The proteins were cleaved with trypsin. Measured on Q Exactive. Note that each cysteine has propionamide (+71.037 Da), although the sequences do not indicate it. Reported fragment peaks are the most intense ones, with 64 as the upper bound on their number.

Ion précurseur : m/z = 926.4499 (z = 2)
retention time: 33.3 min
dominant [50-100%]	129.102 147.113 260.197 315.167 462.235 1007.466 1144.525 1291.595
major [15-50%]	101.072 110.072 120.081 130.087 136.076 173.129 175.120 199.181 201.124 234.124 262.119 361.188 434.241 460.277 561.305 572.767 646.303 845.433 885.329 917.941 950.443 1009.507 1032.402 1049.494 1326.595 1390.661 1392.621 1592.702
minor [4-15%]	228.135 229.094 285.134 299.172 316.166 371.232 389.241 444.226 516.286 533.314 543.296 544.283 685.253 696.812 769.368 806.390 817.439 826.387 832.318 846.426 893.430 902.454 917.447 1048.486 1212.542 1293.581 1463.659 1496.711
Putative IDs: {"SLNFVFHGGSGSSDAEIK": "very strong"}
PTMs: none
Molecular formula: C81H122N22O28
Theoretical neutral mass: 1850.8799 Da
Mass error: +2.9 ppm
Matched intensity: 81%
Bond coverage: 13 of 17
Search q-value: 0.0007
Measured neutral mass: 1850.885 Da
Specificity: one end was not made by the enzyme
Order not fixed by the main ion series: S1-L2, G11-D14
Annotation: y1 at 147.113; y2 at 260.197; y3 at 389.241; y4 at 460.277; y8 at 806.390; y9 at 893.430; y10 at 950.443; y11 at 1007.466; y12 at 1144.525; y12++ at 572.767; y13 at 1291.595; y13++ at 646.303; y14 at 1390.661; y15++ at 769.368; y16++ at 826.387; b2 at 201.124; b3 at 315.167; b4 at 462.235; b5 at 561.305; b7 at 845.433; b8 at 902.454; b14 at 1392.621; b14++ at 696.812; b15 at 1463.659; b16 at 1592.702; y1-H2O at 129.102; y1-NH3 at 130.087; y3-H2O at 371.232; b4-H2O at 444.226; b5-H2O at 543.296; b5-NH3 at 544.283; a2 at 173.129; a4 at 434.241; a7 at 817.439; precursor-H2O++ at 917.447; precursor-NH3++ at 917.941; int(LN) at 228.135; int(NF-CO) at 234.124; int(NF) at 262.119; int(FH) at 285.134; int(NFV) at 361.188; H immonium at 110.072; F immonium at 120.081